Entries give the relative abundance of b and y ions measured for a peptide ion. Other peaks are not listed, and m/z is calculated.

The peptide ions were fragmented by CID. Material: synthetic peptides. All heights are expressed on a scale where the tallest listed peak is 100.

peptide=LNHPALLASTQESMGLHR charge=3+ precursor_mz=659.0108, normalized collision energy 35
  '700.356': 100 y6
  '829.398': 95 y7
  '482.283': 88 y4
  '365.193': 83 b3
  '830.488': 78 b8
  '613.324': 47 y5
  '957.457': 41 y8
  '900.957': 35 b17++
  '608.791': 33 y11++
  '312.178': 33 y2
  '759.451': 27 b7
  '573.272': 25 y10++
  '721.875': 25 y13++
  '573.817': 23 b11++
  '425.262': 19 y3
  '529.756': 19 y9++
  '646.367': 18 b6
  '638.338': 16 b12++
  '917.520': 16 b9
  '350.682': 15 y6++
  '1145.537': 15 y10
  '1146.627': 14 b11
  '415.203': 14 y7++
  '415.748': 14 b8++
  '832.427': 13 b16++
  '1058.505': 12 y9
  '479.232': 11 y8++
  '665.333': 10 y12++
  '1216.574': 10 y11
  '228.134': 8 b2
  '775.885': 7 b15++
  '533.283': 7 b5
  '509.788': 7 b10++
  '747.375': 6 b14++
  '462.246': 6 b4
  '931.471': 6 y17++
  '1275.669': 6 b12
  '1018.568': 5 b10
  '681.854': 5 b13++
  '459.264': 4 b9++
  '241.645': 4 y4++
  '307.166': 3 y5++
  '380.229': 2 b7++
  '1513.779': 2 y14
  '1329.658': 2 y12
  '1362.701': 1 b13
  '213.135': 1 y3++
  '1493.742': 1 b14
  '323.687': 1 b6++
  '267.145': 1 b5++
  '1550.763': 1 b15
  '1442.742': 1 y13

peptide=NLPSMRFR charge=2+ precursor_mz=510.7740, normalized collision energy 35
  '397.211': 100 y6++
  '793.414': 33 y6
  '453.753': 14 y7++
  '846.429': 7 b7
  '478.288': 6 y3
  '228.134': 5 b2
  '175.119': 4 y1
  '322.187': 4 y2
  '696.361': 4 y5
  '699.361': 3 b6
  '423.718': 2 b7++
  '609.329': 2 y4
  '412.219': 1 b4
  '325.187': 1 b3
  '305.168': 1 y4++
  '350.184': 1 b6++
  '906.498': 1 y7
  '543.260': 1 b5

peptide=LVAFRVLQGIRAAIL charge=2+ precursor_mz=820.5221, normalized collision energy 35
  '763.980': 100 y14++
  '754.975': 54 b14++
  '698.433': 24 b13++
  '799.519': 21 b7
  '627.396': 20 b11++
  '1053.678': 15 y10
  '713.467': 15 y7
  '954.609': 11 y9
  '927.577': 11 b8
  '841.525': 9 y8
  '714.446': 8 y13++
  '686.435': 8 b6
  '587.366': 8 b5
  '1097.683': 7 b10
  '543.361': 7 y5
  '662.914': 5 b12++
  '656.445': 5 y6
  '984.599': 5 b9
  '678.927': 4 y12++
  '605.393': 3 y11++
  '549.345': 3 b10++
  '284.197': 2 b3
  '1253.784': 2 b11
  '1209.779': 1 y11
  '316.223': 1 y3
  '1324.821': 1 b12
  '527.343': 1 y10++
  '245.186': 1 y2
  '421.266': 1 y8++
  '431.265': 1 b4
  '464.292': 1 b8++
  '357.237': 1 y7++
  '387.260': 1 y4
  '1395.858': 1 b13
  '400.263': 1 b7++
  '1356.847': 1 y12
  '1508.942': 1 b14
  '1526.953': 1 y14
  '1427.885': 1 y13